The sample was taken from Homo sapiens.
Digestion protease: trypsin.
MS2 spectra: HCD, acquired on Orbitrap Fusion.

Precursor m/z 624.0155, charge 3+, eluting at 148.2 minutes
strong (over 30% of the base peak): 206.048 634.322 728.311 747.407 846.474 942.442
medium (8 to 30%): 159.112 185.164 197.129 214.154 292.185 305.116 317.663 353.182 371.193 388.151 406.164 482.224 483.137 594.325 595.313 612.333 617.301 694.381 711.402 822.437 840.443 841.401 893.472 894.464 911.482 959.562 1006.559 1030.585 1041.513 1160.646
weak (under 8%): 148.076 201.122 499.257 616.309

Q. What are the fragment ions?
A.
y(2) +HK[Label:13C(6)15N(2)] 292.185
y(5) +PMN 634.322
y(5)^2 317.663
y(6) +L 747.407
y(7) +V 846.474
y(8) +I 959.562
y(9) +A 1030.585
b(4) 499.257
b(5) +L 612.333
b(6) +V 711.402
b(7) +E 840.443
b(8) +A 911.482
y(5)-NH3 617.301
b(3)-NH3 353.182
b(4)-NH3 482.224
b(5)-H2O 594.325
b(5)-NH3 595.313
b(6)-NH3 694.381
b(7)-H2O 822.437
b(8)-H2O 893.472
b(8)-NH3 894.464
b(9)-H2O 1006.559
a(2) 214.154
internal-IQE 371.193

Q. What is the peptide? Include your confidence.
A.
- QIQELVEAIVLPMNHK[Label:13C(6)15N(2)] (99%)

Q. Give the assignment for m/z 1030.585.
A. The annotation at m/z 1030.585 is y(9), which stands for the last 9 residues (AIVLPMNHK), charge 1+.